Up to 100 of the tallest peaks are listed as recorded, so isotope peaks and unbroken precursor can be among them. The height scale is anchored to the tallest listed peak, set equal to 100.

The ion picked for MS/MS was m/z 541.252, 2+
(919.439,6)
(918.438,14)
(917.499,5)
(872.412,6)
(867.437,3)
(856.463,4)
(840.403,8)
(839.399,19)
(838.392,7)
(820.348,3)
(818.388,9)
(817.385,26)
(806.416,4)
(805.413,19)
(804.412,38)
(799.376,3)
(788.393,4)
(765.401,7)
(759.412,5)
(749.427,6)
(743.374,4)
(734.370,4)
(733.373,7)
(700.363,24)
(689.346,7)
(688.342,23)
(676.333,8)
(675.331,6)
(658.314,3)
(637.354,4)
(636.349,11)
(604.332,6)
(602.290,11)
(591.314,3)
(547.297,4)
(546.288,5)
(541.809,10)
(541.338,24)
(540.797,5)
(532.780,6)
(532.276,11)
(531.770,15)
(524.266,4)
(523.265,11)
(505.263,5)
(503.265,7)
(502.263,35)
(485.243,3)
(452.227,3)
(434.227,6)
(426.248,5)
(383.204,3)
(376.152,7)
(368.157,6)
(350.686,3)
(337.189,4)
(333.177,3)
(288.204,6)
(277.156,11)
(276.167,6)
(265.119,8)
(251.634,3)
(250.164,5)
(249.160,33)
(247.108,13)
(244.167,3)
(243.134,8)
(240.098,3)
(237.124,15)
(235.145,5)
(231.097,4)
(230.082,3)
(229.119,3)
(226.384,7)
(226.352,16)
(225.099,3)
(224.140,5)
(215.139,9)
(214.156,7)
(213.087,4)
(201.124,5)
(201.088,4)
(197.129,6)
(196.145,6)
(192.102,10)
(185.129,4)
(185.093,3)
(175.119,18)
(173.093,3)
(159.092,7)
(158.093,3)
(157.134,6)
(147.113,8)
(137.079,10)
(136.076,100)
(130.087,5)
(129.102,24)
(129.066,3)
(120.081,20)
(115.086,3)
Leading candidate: YTEWPTER
Confidence: 99%
Mods: none | Molecular formula: C49H68N12O16 | Monoisotopic mass: 1080.4876 Da | Backbone bonds with an ion: 5 of 7 | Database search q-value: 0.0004 | Order not fixed by the main ion series: P5-E7
What each peak is:
136.076: Y immonium
137.079: Y immonium isotope
158.093: y1-NH3
159.092: W immonium
175.119: y1
237.124: a2
247.108: b2-H2O
251.634: y4++
265.119: b2
376.152: b3-H2O
502.263: y4
503.265: y4 isotope
688.342: y5
689.346: y5 isotope
799.376: y6-H2O
817.385: y6
818.388: y6 isotope
918.438: y7
919.439: y7 isotope
Likely co-fragmented peptide: KVQDSNAEILANYR [z=3] - y3 452.227, y4 523.265, y5 636.349, b7 743.374, y6 749.427, b8 872.412

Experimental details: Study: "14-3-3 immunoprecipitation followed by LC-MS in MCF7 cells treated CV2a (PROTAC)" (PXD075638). The sample material stems from Homo sapiens. The study tests whether a molecular glue-based PROTAC (CV2a), linking a 14-3-3/ERα stabilizer to a VHL ligand, stabilizes the 14-3-3/ERα complex in cells. MCF7 cells were treated with vehicle (DMSO) or 10 µM CV2a for 6 or 24 h, and endogenous 14-3-3 was immunoprecipitated and its interactors were profiled by label-free LC-MS/MS. Experimental condition: strain: MCF7; material: cells; extract: pan-14-3-3 immunoprecipitation. The proteins underwent trypsin digestion. MS/MS on Orbitrap Exploris 480, fragmentation by HCD.